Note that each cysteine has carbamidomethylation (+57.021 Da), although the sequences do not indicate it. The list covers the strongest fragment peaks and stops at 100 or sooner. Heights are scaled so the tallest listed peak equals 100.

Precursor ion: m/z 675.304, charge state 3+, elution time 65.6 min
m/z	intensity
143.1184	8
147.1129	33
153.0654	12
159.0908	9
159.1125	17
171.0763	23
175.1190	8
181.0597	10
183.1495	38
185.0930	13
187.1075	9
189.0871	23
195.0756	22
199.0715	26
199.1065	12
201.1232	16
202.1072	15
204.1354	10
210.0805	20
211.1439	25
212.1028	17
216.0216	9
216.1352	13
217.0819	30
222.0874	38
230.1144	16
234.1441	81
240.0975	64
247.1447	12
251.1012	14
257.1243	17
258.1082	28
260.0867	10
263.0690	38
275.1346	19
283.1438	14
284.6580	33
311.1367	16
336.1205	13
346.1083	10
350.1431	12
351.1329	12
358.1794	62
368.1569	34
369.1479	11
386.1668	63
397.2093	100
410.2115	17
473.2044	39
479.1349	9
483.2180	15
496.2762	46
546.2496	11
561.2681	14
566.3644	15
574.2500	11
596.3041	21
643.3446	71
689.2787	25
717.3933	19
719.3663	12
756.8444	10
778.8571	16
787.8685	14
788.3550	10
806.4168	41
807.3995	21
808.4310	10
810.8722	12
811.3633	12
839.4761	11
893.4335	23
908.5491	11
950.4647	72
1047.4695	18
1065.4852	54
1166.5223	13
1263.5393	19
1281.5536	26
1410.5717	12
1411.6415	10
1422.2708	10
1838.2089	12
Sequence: [Acetyl]-NTQPIM[Oxidation]DTDGSYFVYSK
Match confidence: very likely, 90%
PTMs: acetylation on the N-terminus and oxidation on M6 | Molecular formula: C89H130N20O32S | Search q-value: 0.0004 | Observed mass: 2022.890 Da | Residues whose order the peaks leave open: N1-T2
Explained peaks:
y1	147.1129
int. PI-CO	183.1495
int. DT-CO	189.0871
int. DT-H2O	199.0715
y3(2+)	199.1065
int. PI	211.1439
y2-H2O	216.1352
int. DT	217.0819
a2	230.1144
y2	234.1441
b2-H2O	240.0975
int. FV	247.1447
int. SY	251.1012
b2	258.1082
int. DGS	260.0867
int. M[Oxidation]D	263.0690
int. YF-CO	283.1438
int. YF	311.1367
int. PIM[Oxidation]	358.1794
b3-H2O	368.1569
b3	386.1668
y3	397.2093
int. PIM[Oxidation]D	473.2044
b4	483.2180
y4	496.2762
int. PIM[Oxidation]DT	574.2500
b5	596.3041
y5	643.3446
int. PIM[Oxidation]DTD	689.2787
y6	806.4168
y14-H2O(2+)	810.8722
y14-NH3(2+)	811.3633
y7	893.4335
y8	950.4647
y9-H2O	1047.4695
y9	1065.4852
y10	1166.5223
y11-H2O	1263.5393
y11	1281.5536
y12-H2O	1410.5717

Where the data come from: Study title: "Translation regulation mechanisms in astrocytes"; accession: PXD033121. This one is from Mus musculus. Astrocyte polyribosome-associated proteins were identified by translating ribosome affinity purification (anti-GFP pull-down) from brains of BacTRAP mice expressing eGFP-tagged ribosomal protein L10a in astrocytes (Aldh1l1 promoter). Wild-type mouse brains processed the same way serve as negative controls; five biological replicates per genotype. Cleaved with trypsin. Setup: Q Exactive HF, HCD.